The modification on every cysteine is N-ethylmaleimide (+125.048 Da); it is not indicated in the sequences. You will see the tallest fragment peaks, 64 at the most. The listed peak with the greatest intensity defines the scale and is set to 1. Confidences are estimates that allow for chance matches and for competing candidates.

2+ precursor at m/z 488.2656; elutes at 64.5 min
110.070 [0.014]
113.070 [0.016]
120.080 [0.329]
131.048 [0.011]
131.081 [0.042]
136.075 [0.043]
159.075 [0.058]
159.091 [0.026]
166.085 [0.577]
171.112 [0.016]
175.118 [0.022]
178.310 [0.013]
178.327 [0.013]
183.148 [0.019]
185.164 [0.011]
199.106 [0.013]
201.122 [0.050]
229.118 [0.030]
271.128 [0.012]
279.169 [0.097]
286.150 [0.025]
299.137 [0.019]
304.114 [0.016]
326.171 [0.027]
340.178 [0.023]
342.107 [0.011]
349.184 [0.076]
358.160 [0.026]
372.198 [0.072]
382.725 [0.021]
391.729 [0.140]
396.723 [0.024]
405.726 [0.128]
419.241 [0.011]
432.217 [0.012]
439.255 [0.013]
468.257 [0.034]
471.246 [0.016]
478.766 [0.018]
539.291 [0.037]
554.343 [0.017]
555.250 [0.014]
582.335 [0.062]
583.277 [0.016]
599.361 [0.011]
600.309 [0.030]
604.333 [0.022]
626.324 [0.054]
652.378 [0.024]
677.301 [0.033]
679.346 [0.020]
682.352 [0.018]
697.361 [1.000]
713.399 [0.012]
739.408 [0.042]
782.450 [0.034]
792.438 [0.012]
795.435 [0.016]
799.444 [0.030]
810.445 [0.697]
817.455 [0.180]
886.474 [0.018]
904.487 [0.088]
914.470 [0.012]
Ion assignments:
y1 +F	166.085
y2 +L	279.169
y5 +PLD	604.333
y7 +GR	817.455
y8 +S	904.487
b2 +AS	159.075
b4 +GR	372.198
b6 +PL	582.335
b7 +D	697.361
b7^2	349.184
b8 +L	810.445
b8^2	405.726
y7-H2O	799.444
y8-H2O	886.474
b7-H2O	679.346
b7-H2O^2	340.178
b8-H2O	792.438
b8-H2O^2	396.723
a2	131.081
a6	554.343
a8	782.450
internal LD-CO	201.122
internal LD	229.118
internal PLD	326.171
internal PLDL	439.255
immonium F	120.080
Sequences that fit: {"ASGRPLDLF": "99%"}
Chemical formula: C44H70N12O13 | Precursor error: -1.9 ppm | Explained intensity: 81% | Bond coverage: 6 of 8 | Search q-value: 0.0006 | Observed mass: 974.517 Da | Specificity: one end was not made by the enzyme

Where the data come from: Organisms in this study: Yarrowia lipolytica and Rhodotorula toruloides. Recorded for this sample: strain: IFO0880; material: cells; method: label-free data-dependent acquisition, Orbitrap Fusion Lumos. Digestion protease: trypsin. The peptide ions were fragmented by HCD.